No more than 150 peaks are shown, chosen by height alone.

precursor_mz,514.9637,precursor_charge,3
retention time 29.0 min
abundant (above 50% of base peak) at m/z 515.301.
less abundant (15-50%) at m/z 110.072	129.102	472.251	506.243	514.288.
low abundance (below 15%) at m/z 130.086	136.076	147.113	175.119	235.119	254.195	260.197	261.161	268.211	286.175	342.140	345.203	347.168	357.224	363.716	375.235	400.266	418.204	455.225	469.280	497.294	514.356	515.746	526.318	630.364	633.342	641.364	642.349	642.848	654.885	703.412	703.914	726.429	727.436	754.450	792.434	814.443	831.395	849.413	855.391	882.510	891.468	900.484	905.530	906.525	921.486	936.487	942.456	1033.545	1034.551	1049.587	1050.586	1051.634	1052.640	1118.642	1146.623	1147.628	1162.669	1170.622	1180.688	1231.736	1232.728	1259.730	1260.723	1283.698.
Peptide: HPKEPREPGAALLK 0.99
Mods: none
Molecular formula: C69H115N21O19
Bond coverage: 5 of 13
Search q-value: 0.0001
Protein: Zinc finger CCCH domain-containing protein 13 (Zc3h13, E9Q784)
Protein positions: 1568-1581
Stretches of unproven order: K3-E4, P5-L12
Peak labels: 110.072 -> immonium H, 129.102 -> y1-H2O, 147.113 -> y1, 703.412 -> y13 2+, 235.119 -> b2, 130.086 -> y1-NH3, 526.318 -> y10 2+, 703.914 -> y13 2+ isotope, 642.349 -> b12 2+, 260.197 -> y2, 633.342 -> b12-H2O 2+, 654.885 -> y12 2+, 642.848 -> b12 2+ isotope, 469.280 -> y9-NH3 2+, 345.203 -> b3-H2O, 1051.634 -> y10, 1052.640 -> y10 isotope, 1162.669 -> y11-H2O, 1283.698 -> b12

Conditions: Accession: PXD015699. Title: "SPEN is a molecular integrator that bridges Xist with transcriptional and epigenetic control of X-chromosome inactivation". Taxon: Mus musculus. The sample: material: nuclear extract; extract: GFP-trap immunoprecipitate. Digestion was done with trypsin. Measured on Q Exactive HF-X (HCD).